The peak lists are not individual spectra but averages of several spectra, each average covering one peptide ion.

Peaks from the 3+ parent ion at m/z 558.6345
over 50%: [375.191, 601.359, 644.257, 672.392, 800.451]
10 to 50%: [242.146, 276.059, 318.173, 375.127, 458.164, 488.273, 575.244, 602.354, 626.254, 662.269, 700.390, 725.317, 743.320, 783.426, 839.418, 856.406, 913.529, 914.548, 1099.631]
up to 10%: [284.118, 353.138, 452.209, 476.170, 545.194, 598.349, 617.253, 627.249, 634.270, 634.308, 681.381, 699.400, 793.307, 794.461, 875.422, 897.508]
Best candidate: DC[+57.0215]VTVSVLQALLGGGGK (confident, 99%)
Theoretical neutral mass: 1672.8818 Da; Share of listed intensity explained: 82%; Backbone bonds with an ion: 12 of 16; Order not shown by the fragments: D1-C2, G14-K17
Peak assignments: y4 318.17, y5 375.19, y6 488.27, y7 601.36, y8 672.39, y9 800.45, y10 913.53, y12 1099.63, b2 276.06, b3 375.13, b4 476.17, b5 575.24, b6 662.27, y9-NH3 783.43, b4-H2O 458.16, b6-H2O 644.26, b7-H2O 743.32, b8-H2O 856.41, a6 634.27, LQ internal 242.15, y7+i 602.35, y10+i 914.55

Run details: The biological material was derived from Zea mays. For these spectra the fragmentation method was CID.